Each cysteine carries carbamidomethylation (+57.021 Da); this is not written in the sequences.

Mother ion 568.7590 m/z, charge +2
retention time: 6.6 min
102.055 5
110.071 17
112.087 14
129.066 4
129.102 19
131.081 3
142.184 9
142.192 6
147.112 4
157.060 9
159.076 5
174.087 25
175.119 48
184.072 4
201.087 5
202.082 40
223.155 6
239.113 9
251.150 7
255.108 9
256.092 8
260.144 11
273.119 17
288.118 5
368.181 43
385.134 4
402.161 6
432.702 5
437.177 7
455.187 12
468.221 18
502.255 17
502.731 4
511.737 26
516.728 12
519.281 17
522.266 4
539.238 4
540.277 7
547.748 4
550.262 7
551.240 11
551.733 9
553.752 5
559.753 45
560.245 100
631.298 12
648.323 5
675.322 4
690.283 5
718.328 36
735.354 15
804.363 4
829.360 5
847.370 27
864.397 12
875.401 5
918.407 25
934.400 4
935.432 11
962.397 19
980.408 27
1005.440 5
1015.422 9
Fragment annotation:
y1: 175.119
y4: 519.281
y5: 648.323
y6: 735.354
y6²⁺: 368.181
y7: 864.397
y7²⁺: 432.702
y8: 935.432
y8²⁺: 468.221
y9²⁺: 511.737
b2: 202.082
b3: 273.119
b4: 402.161
b9: 962.397
y4-NH3: 502.255
y5-NH3: 631.298
y6-NH3: 718.328
y7-NH3: 847.370
y8-NH3: 918.407
y9-NH3: 1005.440
y9-H2O²⁺: 502.731
b2-H2O: 184.072
b3-H2O: 255.108
b3-NH3: 256.092
b4-NH3: 385.134
a2: 174.087
a9: 934.400
prec-H2O²⁺: 559.753
prec-NH3²⁺: 560.245
int SA-CO: 131.081
int SA: 159.076
int AE: 201.087
int SAE: 288.118
imm E: 102.055
imm R-NH3: 112.087
Assignment: NSAESEGMRR - 99%
Mods: none
Molecular formula: C42H73N17O18S
Calculated monoisotopic mass: 1135.5040 Da
Precursor mass error: -0.5 ppm
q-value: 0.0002
Protein: Xaa-Pro aminopeptidase 1 (XPNPEP1, Q9NQW7)
Residues: 323-332
Protein's organism: Homo sapiens
Measured neutral mass: 1135.503 Da

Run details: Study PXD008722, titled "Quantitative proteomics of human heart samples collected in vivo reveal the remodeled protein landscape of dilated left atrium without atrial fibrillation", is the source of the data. Sample origin: Homo sapiens. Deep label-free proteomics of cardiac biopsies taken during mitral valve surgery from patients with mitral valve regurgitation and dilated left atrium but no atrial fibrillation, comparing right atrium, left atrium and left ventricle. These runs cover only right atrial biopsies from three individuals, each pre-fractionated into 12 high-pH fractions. Sample conditions: material: right atrium biopsy; clinical group: mitral valve regurgitation; fraction: 2. Protease used: trypsin. For these measurements the instrument was Q Exactive and fragmentation was done by HCD.